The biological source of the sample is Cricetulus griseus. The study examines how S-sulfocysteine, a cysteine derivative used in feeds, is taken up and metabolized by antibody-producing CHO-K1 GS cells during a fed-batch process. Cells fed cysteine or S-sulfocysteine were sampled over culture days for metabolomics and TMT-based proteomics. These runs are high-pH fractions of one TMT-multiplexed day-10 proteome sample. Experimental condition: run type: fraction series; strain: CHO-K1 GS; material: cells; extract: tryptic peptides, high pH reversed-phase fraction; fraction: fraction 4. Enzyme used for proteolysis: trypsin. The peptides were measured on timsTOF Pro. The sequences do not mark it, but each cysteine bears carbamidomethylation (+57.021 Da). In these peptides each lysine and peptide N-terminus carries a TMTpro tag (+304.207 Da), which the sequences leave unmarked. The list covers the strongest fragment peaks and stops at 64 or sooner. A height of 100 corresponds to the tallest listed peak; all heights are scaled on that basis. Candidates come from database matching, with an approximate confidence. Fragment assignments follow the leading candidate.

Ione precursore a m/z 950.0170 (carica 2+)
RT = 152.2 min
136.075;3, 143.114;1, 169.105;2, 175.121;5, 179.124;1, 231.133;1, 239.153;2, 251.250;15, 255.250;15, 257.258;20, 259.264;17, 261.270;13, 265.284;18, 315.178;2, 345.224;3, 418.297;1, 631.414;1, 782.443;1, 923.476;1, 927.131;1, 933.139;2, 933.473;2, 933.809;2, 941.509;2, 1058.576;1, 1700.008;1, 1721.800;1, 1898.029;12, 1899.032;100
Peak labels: 136.075 is Y immonium, 175.121 is y1, 345.224 is y3, 418.297 is b1, 631.414 is b3, 941.509 is parent-NH3++, 1899.032 is parent
Sequences that fit: {"INVYSIMGGSIDGLR": "90%"}
Elemental formula: C77[13C]7H140N20[15N]2O25S; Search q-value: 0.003; Order taken from the database: N2-V3, Y4-D12, G13-L14